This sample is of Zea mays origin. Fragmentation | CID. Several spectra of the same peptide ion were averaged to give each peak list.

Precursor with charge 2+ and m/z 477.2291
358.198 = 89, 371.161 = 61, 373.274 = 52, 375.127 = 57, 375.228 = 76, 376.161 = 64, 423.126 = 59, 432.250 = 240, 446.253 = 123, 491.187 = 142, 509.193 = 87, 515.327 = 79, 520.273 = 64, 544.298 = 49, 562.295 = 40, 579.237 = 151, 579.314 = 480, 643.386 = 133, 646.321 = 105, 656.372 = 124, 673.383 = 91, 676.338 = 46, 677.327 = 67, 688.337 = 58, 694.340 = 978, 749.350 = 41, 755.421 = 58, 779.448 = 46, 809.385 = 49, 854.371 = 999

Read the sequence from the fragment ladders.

The 2+ precursor at m/z 477.2291 corresponds to a neutral mass of 952.444 Da.

Series: y; read from: C-terminus; start: water plus a proton (19.018):
y ion 375.228: +356.210 = an unresolved gap
y ion 432.250: +57.022 = G
y ion 579.314: +147.064 = F
y ion 694.340: +115.026 = D
y ion 854.371: +160.031 = a gap that may be C + G (this step gives no order)
Taking the last y ion from MH+ leaves 99.08 = V

That gives V[160.031 Da]DFG[356.210 Da]; these steps do not settle the rest.

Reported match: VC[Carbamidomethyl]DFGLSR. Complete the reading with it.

160.031 Da is C[Carbamidomethyl], whose residues add up to 160.031.
356.210 Da is LSR, whose residues add up to 356.217.
Whole peptide: calculated 952.444 Da, measured 952.444.

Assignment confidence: 99%
Identified fragments: 358.198 = y3-NH3 | 375.127 = b3 | 375.228 = y3 | 423.126 = int(C[Carbamidomethyl]DF) | 432.250 = y4 | 562.295 = y5-NH3 | 579.314 = y5 | 676.338 = y6-H2O | 694.340 = y6 | 854.371 = y7